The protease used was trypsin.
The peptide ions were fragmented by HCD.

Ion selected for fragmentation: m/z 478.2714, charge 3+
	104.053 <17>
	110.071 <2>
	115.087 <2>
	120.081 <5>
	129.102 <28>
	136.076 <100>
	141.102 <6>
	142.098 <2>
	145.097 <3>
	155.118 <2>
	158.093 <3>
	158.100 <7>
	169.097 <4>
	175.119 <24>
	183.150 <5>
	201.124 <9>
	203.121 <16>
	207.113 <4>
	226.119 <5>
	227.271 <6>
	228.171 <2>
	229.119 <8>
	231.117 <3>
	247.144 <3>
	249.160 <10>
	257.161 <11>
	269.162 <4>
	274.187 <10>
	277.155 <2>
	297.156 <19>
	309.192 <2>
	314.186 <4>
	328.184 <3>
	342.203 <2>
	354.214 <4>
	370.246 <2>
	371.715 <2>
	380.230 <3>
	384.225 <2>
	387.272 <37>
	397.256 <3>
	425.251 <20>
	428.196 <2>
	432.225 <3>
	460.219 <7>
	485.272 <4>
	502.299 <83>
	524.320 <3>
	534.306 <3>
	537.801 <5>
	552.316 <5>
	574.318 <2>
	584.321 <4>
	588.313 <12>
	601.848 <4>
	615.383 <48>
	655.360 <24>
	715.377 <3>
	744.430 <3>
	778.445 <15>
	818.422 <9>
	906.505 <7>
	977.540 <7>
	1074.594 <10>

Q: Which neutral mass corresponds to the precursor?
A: Result 1431.792 Da; calc: (m/z − 1.00728) × 3.

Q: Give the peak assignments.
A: 175.119 [y1]; 274.187 [y2]; 387.272 [y3]; 502.299 [y4]; 615.383 [y5]; 778.445 [y6]; 906.505 [y8]; 977.540 [y9]; 1074.594 [y10]; 537.801 [y10^2+]; 601.848 [y11^2+]; 231.117 [b2]; 584.321 [b6]; 655.360 [b7]; 328.184 [b7^2+]; 818.422 [b8]; 158.093 [y1-17]; 257.161 [y2-17]; 370.246 [y3-17]; 485.272 [y4-17]; 203.121 [a2]; 141.102 [internal-PA-28]; 169.097 [internal-PA]; 201.124 [internal-LD-28]; 226.119 [internal-PAG]; 228.171 [internal-VK]; 229.119 [internal-LD]; 249.160 [internal-YL-28]; 277.155 [internal-YL]; 297.156 [internal-PAGA]; 342.203 [internal-LDI]; 354.214 [internal-KPAG]; 460.219 [internal-PAGAY]; 104.053 [Imm-M]; 136.076 [Imm-Y]

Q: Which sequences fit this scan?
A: MVKPAGAYLDIVR (confidence 99%)

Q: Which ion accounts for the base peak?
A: The signal at m/z 136.076 corresponds to Imm-Y, namely the immonium ion of tyrosine.

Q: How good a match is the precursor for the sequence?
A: The deviation from the calculated m/z of 478.2709 is +1.1 ppm.